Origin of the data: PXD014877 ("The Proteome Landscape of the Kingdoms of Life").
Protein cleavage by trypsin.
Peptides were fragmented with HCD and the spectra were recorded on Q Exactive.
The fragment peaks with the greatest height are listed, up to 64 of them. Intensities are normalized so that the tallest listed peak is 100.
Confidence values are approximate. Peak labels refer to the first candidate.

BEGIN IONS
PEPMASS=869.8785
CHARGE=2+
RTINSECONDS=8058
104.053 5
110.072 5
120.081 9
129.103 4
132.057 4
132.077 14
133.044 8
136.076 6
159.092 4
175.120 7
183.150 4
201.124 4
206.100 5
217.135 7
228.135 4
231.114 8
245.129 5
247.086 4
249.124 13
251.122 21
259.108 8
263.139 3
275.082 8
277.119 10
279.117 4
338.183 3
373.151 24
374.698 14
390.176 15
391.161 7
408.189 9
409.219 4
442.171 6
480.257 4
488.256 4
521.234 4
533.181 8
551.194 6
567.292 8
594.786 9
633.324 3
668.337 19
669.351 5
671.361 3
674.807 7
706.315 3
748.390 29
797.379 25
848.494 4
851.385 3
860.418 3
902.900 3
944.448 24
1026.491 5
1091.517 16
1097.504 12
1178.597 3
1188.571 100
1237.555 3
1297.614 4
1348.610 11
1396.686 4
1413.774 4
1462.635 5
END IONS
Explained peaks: 175.120 y1, 338.183 y2, 409.219 y3, 480.257 y4, 567.292 y5, 668.337 y6, 797.379 y7, 944.448 y8, 1091.517 y9, 1188.571 y10, 594.786 y10^2, 1348.610 y11, 674.807 y11^2, 1462.635 y12, 277.119 b2, 391.161 b3, 551.194 b4, 259.108 b2-H2O, 373.151 b3-H2O, 533.181 b4-H2O, 249.124 a2, 217.135 int PF-CO, 245.129 int PF, 247.086 int NC[Carbamidomethyl]-CO, 275.082 int NC[Carbamidomethyl], 120.081 immonium F, 133.044 immonium C(cam), 136.076 immonium Y
Match: EFNC[Carbamidomethyl]PFFETSAAYR - very strong
Modified residues: carbamidomethylation on C4
Formula: C79H107N19O24S
Precursor error: -1.9 ppm
Bond coverage: 12 of 13
Order not shown by the fragments: E1-F2